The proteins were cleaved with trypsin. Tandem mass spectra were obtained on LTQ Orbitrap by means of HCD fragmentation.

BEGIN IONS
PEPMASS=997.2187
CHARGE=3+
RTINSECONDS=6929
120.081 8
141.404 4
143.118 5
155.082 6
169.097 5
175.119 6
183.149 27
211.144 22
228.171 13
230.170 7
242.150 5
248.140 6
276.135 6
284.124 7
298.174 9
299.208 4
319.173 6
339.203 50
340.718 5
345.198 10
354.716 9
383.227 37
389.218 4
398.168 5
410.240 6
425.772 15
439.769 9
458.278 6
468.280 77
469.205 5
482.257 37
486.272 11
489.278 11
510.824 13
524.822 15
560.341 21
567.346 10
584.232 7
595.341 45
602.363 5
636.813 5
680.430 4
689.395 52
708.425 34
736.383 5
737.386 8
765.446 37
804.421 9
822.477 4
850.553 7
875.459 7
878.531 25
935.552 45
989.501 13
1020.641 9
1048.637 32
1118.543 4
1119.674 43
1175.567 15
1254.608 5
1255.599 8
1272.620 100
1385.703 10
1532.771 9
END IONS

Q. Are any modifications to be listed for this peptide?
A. Yes. On the peptide: a TMT 6/10/11-plex tag on the N-terminus.

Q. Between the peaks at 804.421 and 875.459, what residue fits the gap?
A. Delta = 71.038; match: alanine (A) (residue mass 71.037).

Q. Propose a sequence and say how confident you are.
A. [TMT6plex]-DHLIGIGIAPLQFLPGENADSLGLSGR
Est. probability: 0.99
Could also be: none in contention

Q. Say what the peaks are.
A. 175.119 [y1] | 319.173 [y3] | 489.278 [y5] | 602.363 [y6] | 689.395 [y7] | 804.421 [y8] | 875.459 [y9] | 989.501 [y10] | 1118.543 [y11] | 1175.567 [y12] | 1272.620 [y13] | 636.813 [y13++] | 1385.703 [y14] | 1532.771 [y15] | 345.198 [b1] | 482.257 [b2] | 595.341 [b3] | 298.174 [b3++] | 708.425 [b4] | 354.716 [b4++] | 765.446 [b5] | 383.227 [b5++] | 878.531 [b6] | 439.769 [b6++] | 935.552 [b7] | 468.280 [b7++] | 1048.637 [b8] | 524.822 [b8++] | 1119.674 [b9] | 560.341 [b9++] | 1254.608 [y13-H2O] | 1255.599 [y13-NH3] | 567.346 [a3] | 680.430 [a4] | 1020.641 [a8] | 155.082 [int PG] | 169.097 [int AP] | 183.149 [int PL-CO] | 211.144 [int PL] | 242.150 [int LQ] | 248.140 [int QF-CO] | 276.135 [int QF] | 284.124 [int PGE] | 339.203 [int PLQ] | 389.218 [int LQF] | 398.168 [int PGEN] | 410.240 [int APLQ] | 469.205 [int PGENA] | 486.272 [int PLQF] | 584.232 [int PGENAD] | 120.081 [imm F] | 230.170 [intact tag]

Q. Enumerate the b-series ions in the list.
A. b1, b2, b3, b4, b5, b6, b7, b8 and b9.

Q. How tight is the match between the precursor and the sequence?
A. The error is +3.6 ppm, given a calculated m/z of 997.2151.